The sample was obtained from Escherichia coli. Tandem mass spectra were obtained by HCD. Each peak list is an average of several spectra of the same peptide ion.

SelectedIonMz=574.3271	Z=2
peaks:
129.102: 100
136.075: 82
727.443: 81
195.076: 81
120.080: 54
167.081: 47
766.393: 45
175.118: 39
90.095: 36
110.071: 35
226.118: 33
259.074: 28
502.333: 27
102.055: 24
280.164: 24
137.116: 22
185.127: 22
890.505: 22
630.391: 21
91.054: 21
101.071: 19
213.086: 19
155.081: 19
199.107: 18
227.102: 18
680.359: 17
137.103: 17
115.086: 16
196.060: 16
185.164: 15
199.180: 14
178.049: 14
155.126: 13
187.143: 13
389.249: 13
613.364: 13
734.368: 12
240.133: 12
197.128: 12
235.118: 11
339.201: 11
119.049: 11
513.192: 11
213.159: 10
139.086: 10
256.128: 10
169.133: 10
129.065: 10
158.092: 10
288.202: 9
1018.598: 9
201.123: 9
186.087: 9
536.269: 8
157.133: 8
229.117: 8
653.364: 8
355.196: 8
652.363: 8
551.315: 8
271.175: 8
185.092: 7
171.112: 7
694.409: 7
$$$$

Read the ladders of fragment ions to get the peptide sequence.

The precursor's neutral mass is 1146.640 Da, given m/z 574.3271 and charge 2+.

y ladder from the C-terminus, baseline water + proton = 19.018:
y1 175.118: +156.100 = R
y2 288.202: +113.084 = L/I
y3 389.249: +101.047 = T
y4 502.333: +113.084 = L/I
y5 630.391: +128.058 = Q
y6 727.443: +97.052 = P
y7 890.505: +163.062 = Y
y8 1018.598: +128.093 = K
Between the last y ion and the whole peptide (MH+): 129.05 = E

The peptide that matches is EKYPQLTIR, with a calculated mass of 1146.640 Da. These steps cannot tell L from I.

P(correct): 99%
Labelled peaks:
Y immonium 136.08
y6 727.44
y1 175.12
y4 502.33
a1 102.06
y7 890.51
y5 630.39
Q immonium 101.07
y3 389.25
y5-NH3 613.36
b2-H2O 240.13
int(PQL) 339.20
y1-NH3 158.09
y2 288.20
y8 1018.60
y2-NH3 271.18